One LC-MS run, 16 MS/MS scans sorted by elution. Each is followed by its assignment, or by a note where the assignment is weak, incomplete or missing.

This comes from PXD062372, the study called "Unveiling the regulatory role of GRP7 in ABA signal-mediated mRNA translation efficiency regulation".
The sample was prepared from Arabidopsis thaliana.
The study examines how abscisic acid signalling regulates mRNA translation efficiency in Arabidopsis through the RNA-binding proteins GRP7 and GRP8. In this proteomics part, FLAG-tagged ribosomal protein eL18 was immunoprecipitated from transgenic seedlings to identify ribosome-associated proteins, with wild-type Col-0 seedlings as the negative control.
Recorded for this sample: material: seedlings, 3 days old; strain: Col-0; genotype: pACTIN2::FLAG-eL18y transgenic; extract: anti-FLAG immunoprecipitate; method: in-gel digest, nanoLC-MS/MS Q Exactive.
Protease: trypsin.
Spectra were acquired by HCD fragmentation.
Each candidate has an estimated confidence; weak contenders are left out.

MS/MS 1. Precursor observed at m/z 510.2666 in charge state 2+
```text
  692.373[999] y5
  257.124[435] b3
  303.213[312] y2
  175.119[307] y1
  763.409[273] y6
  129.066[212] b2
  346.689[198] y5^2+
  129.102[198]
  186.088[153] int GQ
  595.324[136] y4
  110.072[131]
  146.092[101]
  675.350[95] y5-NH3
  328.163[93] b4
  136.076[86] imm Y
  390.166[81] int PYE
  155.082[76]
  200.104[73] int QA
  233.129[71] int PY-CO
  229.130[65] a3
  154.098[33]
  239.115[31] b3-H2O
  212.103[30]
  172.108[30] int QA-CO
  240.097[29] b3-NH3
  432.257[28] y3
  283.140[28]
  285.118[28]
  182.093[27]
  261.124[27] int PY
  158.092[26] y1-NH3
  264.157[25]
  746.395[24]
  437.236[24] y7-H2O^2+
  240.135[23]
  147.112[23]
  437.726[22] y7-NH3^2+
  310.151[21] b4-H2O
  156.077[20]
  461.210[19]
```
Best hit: AGQAPYEKR 0.99

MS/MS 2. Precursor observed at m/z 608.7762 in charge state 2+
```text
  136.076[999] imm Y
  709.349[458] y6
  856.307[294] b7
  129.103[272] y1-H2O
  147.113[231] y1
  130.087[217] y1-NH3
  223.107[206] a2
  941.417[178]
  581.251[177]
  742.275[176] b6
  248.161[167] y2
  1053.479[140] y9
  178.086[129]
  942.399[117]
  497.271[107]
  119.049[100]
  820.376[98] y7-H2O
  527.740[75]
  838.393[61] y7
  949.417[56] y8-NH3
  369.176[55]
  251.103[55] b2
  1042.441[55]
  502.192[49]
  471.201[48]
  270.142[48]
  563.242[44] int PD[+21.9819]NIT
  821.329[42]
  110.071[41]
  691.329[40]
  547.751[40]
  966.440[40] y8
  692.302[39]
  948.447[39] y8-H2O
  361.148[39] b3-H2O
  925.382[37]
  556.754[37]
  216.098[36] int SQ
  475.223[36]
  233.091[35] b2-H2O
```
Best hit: YSQEPDNITK + a sodium ion in place of a proton (+21.982 Da) (site open) 0.90

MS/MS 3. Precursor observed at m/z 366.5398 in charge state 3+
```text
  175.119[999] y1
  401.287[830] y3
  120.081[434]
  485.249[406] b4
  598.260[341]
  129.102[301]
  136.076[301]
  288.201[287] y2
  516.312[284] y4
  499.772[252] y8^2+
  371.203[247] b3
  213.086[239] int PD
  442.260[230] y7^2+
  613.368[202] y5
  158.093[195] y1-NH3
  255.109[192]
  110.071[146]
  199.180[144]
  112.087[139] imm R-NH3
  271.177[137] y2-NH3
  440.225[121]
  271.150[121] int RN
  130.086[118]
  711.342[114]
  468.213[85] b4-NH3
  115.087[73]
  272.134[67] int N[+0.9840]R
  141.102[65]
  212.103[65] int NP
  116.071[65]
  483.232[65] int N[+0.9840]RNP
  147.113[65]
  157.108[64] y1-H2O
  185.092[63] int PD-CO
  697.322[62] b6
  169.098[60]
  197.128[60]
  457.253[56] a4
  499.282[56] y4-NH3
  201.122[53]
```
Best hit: VN[+0.9840]RNPDLIR 0.95

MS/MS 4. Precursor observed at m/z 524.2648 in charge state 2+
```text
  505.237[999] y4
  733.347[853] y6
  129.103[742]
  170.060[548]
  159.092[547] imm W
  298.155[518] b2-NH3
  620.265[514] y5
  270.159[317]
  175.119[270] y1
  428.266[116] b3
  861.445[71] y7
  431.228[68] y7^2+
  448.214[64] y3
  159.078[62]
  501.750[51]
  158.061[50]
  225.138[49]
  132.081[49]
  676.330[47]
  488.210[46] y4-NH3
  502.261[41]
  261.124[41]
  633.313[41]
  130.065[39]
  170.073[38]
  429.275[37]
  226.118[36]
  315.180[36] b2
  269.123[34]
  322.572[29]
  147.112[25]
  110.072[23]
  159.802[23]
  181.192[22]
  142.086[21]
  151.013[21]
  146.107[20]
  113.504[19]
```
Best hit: WKIDGSE[+57.0215]R 0.70; alternatively none of these 0.30

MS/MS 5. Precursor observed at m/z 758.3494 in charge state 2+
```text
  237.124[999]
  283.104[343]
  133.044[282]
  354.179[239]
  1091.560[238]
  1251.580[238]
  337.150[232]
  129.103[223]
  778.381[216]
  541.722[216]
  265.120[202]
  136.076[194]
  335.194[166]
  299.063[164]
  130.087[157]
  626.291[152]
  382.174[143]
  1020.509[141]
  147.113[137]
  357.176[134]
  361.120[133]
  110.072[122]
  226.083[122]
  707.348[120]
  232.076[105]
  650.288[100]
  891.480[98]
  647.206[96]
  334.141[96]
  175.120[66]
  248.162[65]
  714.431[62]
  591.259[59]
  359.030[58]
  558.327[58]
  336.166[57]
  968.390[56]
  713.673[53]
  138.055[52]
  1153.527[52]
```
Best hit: no confident match

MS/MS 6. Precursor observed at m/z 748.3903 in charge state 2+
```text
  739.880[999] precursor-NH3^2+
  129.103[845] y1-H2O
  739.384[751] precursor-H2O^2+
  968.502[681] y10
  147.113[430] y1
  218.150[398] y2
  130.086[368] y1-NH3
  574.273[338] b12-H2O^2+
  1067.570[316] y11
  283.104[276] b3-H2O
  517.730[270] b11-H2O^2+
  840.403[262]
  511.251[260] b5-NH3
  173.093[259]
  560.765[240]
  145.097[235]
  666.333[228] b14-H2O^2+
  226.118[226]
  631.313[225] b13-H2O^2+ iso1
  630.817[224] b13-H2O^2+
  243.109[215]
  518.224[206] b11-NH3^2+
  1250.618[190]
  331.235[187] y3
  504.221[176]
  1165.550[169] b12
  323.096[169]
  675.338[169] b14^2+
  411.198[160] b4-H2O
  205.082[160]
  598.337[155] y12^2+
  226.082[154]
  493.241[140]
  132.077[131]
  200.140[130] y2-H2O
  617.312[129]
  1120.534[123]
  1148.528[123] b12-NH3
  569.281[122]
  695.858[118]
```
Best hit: QGDKVGSSEAALLAK with a sodium ion in place of a proton (+21.982 Da); the site is not settled 0.40; alternatively none of these 0.60

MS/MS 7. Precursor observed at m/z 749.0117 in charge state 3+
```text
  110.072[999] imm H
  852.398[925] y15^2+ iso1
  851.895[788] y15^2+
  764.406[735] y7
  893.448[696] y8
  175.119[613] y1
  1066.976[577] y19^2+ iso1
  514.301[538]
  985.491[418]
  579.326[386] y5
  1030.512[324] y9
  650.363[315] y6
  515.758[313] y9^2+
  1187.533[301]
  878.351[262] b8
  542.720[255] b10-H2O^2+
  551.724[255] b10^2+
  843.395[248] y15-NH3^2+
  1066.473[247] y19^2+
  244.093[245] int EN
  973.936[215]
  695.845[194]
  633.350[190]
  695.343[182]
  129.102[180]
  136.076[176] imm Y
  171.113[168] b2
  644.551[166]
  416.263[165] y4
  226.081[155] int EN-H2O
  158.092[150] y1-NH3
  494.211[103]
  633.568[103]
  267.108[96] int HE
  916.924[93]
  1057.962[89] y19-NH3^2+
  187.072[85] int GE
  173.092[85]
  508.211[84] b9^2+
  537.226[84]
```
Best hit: IGENEPSEHSIHENAYGLAR and a sodium ion in place of a proton (+21.982 Da), position not fixed by the fragments 0.90

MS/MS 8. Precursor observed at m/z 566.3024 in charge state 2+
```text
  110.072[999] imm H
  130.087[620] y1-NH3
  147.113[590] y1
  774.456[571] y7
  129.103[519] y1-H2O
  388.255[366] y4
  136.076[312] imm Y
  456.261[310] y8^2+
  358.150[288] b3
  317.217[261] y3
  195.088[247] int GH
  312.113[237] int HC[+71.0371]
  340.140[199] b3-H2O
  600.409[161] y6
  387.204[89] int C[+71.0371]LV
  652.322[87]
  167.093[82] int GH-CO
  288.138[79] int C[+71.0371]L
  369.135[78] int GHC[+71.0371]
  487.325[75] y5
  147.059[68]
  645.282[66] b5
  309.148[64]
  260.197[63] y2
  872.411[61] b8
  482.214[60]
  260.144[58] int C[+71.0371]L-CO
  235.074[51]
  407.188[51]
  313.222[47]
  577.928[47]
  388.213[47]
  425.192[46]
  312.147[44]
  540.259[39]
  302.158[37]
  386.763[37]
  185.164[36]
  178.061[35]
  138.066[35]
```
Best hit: YGHC[+71.0371]LVAGLK 0.90

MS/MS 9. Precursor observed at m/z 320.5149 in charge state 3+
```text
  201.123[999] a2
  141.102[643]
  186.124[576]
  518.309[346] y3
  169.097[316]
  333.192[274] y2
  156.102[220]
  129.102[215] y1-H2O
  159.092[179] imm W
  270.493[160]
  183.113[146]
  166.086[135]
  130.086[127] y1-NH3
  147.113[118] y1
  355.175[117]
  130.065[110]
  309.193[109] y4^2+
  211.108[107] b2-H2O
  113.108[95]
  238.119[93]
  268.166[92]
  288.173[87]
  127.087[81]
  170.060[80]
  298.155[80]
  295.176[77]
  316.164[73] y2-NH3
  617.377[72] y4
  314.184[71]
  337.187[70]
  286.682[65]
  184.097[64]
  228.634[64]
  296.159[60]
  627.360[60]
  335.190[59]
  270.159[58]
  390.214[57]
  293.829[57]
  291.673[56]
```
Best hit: DINVK[+57.0215]WK 0.75; alternatively none of these 0.25

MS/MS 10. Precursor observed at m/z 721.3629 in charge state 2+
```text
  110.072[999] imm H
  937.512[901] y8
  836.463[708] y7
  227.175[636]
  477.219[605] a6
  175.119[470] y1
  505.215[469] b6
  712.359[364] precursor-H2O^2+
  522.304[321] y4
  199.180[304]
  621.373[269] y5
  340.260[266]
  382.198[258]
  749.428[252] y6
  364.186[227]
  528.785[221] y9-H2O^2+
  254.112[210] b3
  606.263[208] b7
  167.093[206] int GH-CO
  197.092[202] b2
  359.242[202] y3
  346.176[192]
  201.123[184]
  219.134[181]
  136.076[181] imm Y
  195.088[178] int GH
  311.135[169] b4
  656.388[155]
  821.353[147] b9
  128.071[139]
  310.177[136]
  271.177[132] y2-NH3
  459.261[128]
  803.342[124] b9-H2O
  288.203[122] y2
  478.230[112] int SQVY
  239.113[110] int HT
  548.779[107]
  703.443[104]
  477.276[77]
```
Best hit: VN[-17.0265]GGGHTSQVYAIR 0.75; alternatively none of these 0.25

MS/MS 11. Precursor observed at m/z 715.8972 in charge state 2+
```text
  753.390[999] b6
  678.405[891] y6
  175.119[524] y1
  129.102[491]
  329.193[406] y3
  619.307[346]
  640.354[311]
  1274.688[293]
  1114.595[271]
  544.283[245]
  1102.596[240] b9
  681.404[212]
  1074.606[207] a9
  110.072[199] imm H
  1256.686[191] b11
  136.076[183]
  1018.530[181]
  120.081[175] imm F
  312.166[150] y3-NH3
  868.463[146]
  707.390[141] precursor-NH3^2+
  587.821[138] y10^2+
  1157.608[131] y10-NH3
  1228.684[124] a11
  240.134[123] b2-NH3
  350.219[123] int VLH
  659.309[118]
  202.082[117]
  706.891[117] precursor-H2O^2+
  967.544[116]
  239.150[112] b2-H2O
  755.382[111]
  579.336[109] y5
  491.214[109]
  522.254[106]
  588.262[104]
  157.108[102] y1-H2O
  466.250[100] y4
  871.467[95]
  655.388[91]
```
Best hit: KQFVIDVLHPGR with a sodium ion in place of a proton (+21.982 Da); the site is not settled 0.90

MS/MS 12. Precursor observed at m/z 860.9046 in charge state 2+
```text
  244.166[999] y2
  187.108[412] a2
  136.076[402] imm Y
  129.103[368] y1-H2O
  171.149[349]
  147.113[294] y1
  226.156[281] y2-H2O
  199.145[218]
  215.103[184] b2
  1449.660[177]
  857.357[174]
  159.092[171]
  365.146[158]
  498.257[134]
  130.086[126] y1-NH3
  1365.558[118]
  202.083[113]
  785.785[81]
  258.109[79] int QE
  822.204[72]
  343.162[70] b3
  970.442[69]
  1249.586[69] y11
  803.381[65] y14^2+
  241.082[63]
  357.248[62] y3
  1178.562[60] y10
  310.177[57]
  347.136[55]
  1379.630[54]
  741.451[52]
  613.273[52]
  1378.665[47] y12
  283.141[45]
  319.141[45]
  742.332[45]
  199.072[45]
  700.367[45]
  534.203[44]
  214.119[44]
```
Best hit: DVQEASVYEGYTLPK with a sodium ion in place of a proton (+21.982 Da); the site is not settled 0.90

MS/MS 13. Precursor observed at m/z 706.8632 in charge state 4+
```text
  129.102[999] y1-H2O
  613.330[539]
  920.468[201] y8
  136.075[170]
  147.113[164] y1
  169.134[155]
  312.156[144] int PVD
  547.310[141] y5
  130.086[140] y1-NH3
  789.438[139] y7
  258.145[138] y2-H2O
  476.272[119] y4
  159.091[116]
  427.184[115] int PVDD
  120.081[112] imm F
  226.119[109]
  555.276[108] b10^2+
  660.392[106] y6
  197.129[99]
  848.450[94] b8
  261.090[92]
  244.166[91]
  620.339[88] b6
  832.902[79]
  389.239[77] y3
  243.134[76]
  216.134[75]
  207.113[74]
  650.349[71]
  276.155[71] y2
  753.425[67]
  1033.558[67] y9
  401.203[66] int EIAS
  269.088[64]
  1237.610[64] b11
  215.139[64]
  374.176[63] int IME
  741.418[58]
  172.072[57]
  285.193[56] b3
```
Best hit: KGVSFTIDC[+71.0371]SKPVDDKIMEIASLEK 0.35; alternatively none of these 0.65

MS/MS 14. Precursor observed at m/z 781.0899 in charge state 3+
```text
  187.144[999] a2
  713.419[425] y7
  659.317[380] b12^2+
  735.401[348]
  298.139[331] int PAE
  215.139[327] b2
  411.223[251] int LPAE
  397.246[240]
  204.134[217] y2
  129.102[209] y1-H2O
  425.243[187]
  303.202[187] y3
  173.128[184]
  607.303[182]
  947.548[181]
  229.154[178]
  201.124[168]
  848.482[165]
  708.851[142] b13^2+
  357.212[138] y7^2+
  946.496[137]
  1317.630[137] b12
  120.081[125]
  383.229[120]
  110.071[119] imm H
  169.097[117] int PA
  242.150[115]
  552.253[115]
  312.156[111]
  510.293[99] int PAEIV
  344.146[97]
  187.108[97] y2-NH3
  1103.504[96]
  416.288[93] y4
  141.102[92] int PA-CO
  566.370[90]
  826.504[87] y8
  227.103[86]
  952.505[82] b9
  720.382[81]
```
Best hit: TLTSVHEAILDDVVLPAEIVGK + a sodium ion in place of a proton (+21.982 Da) (site open) 0.40; alternatively none of these 0.60

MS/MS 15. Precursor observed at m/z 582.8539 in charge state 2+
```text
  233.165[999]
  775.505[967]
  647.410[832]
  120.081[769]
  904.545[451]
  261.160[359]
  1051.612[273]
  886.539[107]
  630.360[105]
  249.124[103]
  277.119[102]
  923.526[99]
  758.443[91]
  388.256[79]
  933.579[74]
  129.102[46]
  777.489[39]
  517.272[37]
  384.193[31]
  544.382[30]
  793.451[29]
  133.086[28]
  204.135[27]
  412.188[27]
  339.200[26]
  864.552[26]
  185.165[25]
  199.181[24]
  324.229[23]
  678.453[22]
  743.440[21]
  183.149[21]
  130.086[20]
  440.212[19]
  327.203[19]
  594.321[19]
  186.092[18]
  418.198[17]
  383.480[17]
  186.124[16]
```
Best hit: none found

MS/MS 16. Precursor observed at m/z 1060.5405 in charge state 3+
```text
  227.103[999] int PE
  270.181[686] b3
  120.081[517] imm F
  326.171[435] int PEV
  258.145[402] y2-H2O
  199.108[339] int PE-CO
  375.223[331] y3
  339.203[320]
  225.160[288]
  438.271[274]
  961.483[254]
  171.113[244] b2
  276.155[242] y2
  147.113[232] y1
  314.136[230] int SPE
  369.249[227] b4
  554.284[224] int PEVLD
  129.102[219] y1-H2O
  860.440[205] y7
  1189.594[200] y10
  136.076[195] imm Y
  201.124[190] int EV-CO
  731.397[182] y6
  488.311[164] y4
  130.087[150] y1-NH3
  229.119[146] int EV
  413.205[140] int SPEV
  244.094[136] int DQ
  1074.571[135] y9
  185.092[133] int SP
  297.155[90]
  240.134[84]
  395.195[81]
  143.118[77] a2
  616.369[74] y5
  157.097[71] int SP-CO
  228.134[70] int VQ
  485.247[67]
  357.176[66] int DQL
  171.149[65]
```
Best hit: GLVVQSVYDNGSVFSPEVLDLTEDQLVEK 0.90